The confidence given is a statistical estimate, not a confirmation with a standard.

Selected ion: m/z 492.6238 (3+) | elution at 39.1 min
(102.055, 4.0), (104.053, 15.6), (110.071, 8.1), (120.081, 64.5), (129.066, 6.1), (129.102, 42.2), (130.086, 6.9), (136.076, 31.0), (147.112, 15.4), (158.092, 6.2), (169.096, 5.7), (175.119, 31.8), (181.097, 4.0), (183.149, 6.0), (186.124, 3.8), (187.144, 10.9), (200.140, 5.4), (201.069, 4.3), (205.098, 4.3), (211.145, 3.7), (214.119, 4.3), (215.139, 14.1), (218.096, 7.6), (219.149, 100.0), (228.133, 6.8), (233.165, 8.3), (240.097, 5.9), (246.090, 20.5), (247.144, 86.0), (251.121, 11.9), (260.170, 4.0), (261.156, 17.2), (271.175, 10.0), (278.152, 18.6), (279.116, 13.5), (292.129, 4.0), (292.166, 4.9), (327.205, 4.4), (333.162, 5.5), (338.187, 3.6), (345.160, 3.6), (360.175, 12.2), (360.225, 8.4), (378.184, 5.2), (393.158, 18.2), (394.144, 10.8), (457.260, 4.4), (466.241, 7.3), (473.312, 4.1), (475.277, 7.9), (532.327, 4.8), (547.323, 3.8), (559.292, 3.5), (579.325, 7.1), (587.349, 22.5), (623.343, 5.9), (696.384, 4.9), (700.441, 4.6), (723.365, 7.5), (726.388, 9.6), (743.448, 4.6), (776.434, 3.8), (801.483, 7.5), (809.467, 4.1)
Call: YKVGVQTINLVNK
Probability correct: 0.99
Next best: nothing close
Calculated monoisotopic mass: 1474.8508 Da
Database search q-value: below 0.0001
Order not fixed by the main ion series: Y1-K2, V3-V5
Peak identities: 129.102: y1-H2O, 136.076: imm(Y), 587.349: y5, 261.156: y2, 147.112: y1, 360.225: y3, 801.483: y7, 130.086: y1-NH3, 292.166: b2, 700.441: y6, 473.312: y4, 547.323: b5, 776.434: b7

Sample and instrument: Species: Maribacter sp. MAR_2009_72. Conditions of this sample: strain: MAR_2009_72 (DSM 29384); material: cells; medium: HaHa_100V with 0.3 g/L casamino acids; treatment: galactose; dose: 2 g/L; time: harvest at OD600 0.25. The digest was prepared with trypsin. Data were collected with HCD fragmentation on Q Exactive HF.